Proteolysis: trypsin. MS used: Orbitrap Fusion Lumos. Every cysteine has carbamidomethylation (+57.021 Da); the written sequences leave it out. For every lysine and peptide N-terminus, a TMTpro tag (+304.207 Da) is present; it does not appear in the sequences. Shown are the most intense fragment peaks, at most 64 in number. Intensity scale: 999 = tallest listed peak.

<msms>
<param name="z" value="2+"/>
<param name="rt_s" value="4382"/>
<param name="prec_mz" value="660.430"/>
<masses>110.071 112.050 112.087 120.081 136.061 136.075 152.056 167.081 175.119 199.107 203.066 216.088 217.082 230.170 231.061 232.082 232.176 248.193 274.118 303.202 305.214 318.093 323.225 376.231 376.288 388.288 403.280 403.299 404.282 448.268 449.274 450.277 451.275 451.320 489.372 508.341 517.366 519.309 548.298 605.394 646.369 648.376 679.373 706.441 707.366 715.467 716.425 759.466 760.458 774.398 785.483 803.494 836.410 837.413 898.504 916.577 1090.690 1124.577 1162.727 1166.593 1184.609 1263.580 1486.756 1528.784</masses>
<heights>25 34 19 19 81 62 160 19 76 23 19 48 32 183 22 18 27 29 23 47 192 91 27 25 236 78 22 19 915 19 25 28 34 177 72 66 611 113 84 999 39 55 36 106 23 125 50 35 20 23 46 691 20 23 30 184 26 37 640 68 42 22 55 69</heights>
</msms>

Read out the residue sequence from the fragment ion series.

Taking the precursor at m/z 660.430 with its charge of 2+, we get a neutral mass of 1318.845 Da.

y series | from C-terminus | start H2O + H+ (19.018):
y1 451.320: +432.302 = K(+304.21)
y2 508.341: +57.021 = G
y3 605.394: +97.053 = P
y4 706.441: +101.047 = T
y5 803.494: +97.053 = P
y6 916.577: +113.083 = L/I
Taking the last y ion from MH+ leaves 403.28 = V with the terminal +304.21

b series read N-terminus first; origin at a proton (1.007):
b1 404.282: +403.275 = V with the terminal +304.21
b2 517.366: +113.084 = L/I
b4 715.467: +198.101 = a mass that would fit P + T
Step from the final b ion to the whole peptide (MH+ - H2O): 586.38 = a gap of unknown composition

Match: VIPTPGK, calculated mass 1318.847 Da. The mass differences alone cannot distinguish L from I.

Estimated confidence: 0.95
Peak annotations: 451.320 y1; 508.341 y2; 605.394 y3; 706.441 y4; 803.494 y5; 916.577 y6; 404.282 b1; 517.366 b2; 715.467 b4; 785.483 y5-H2O; 450.277 y6-NH3(2+); 376.288 a1; 489.372 a2; 199.107 internal PT; 305.214 tag ion